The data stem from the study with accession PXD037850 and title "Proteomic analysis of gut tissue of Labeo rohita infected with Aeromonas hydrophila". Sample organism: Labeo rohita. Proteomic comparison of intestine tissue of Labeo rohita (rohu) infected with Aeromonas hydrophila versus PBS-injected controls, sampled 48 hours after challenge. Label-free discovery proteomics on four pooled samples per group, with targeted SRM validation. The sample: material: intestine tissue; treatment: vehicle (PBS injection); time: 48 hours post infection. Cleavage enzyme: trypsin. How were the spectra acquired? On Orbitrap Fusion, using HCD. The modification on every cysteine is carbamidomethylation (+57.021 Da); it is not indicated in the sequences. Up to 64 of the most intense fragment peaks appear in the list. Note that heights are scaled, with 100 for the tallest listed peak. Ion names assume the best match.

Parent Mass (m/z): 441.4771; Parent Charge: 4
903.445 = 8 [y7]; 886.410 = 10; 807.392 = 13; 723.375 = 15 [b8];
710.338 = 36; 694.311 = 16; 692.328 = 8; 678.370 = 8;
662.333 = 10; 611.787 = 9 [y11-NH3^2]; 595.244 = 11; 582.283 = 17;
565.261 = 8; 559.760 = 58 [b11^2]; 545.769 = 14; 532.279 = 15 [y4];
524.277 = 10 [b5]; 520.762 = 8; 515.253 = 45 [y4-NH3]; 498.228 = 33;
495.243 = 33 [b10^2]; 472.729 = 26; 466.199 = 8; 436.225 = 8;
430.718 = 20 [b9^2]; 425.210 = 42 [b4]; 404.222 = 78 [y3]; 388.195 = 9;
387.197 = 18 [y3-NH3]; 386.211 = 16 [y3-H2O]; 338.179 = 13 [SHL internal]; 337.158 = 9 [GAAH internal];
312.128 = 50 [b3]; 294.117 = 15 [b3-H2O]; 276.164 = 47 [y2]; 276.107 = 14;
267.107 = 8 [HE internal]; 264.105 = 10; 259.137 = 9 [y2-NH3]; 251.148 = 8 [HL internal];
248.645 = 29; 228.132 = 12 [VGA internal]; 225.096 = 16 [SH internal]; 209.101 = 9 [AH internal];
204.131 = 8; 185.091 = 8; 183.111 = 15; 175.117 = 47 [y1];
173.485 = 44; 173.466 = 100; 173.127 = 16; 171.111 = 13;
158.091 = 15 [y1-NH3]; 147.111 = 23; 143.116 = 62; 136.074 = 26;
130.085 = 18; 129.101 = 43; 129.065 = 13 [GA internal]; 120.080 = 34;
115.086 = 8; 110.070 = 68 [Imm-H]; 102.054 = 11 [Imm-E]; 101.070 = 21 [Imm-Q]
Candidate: SSHLVGAAHEELQQTR (99%)
Mods: none
Chemical formula: C73H119N25O26
Precursor error: +2.0 ppm
Matched intensity: 51%
Backbone bonds with an ion: 11 of 15
Precursor neutral mass: 1761.879 Da